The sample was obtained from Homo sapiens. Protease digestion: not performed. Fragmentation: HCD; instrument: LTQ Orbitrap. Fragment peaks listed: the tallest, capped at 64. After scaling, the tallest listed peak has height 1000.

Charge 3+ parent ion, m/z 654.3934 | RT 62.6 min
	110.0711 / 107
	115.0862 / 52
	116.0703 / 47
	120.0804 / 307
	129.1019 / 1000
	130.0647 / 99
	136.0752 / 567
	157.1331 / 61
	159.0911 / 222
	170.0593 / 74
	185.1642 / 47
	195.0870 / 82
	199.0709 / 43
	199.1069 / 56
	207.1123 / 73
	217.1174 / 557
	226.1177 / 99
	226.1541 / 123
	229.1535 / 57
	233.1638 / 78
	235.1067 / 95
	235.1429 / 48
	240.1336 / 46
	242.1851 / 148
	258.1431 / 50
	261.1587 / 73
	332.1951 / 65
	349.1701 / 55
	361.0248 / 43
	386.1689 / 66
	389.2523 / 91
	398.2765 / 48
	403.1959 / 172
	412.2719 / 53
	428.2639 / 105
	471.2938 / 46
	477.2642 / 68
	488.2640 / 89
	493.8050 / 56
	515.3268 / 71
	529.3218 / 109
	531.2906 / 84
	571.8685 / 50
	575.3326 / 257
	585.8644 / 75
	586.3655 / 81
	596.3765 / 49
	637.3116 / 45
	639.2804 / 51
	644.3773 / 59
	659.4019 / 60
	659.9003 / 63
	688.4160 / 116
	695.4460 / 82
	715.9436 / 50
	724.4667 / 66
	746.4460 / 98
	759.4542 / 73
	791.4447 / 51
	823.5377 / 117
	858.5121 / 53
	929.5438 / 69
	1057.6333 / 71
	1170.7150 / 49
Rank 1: KPKEKLVYAIFLKWPT 0.99
Mods: none; Elemental formula: C98H153N21O21; Monoisotopic mass: 1960.1550 Da; Error: +1.7 ppm; Bond coverage: 10 of 15; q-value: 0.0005; Source protein: Plasma alpha-L-fucosidase (FUCA2, Q9BTY2); Neutral mass: 1960.158 Da; Order not shown by the fragments: K1-P2, K3-L6, P15-T16
Peak labels: 120.08 (F immonium), 136.08 (Y immonium), 159.09 (W immonium), 199.11 (y2-H2O), 207.11 (YA-CO internal), 217.12 (y2), 226.15 (b2), 233.16 (IF-CO internal), 235.11 (YA internal), 240.13 (KE-H2O internal), 242.19 (KL internal), 258.14 (KE internal), 261.16 (IF internal), 332.20 (AIF internal), 389.25 (FLK internal), 403.20 (y3), 412.27 (b7^2), 428.26 (LKW internal), 493.81 (b8^2), 529.32 (b9^2), 531.29 (y4), 575.33 (FLKW internal), 585.86 (b10^2), 586.37 (b10^2 iso1), 596.38 (PKEKL internal), 644.38 (y5), 659.40 (b11^2), 659.90 (b11^2 iso1), 695.45 (PKEKLV internal), 715.94 (b12^2), 724.47 (b6), 791.44 (y6), 823.54 (b7), 1057.63 (b9), 1170.72 (b10)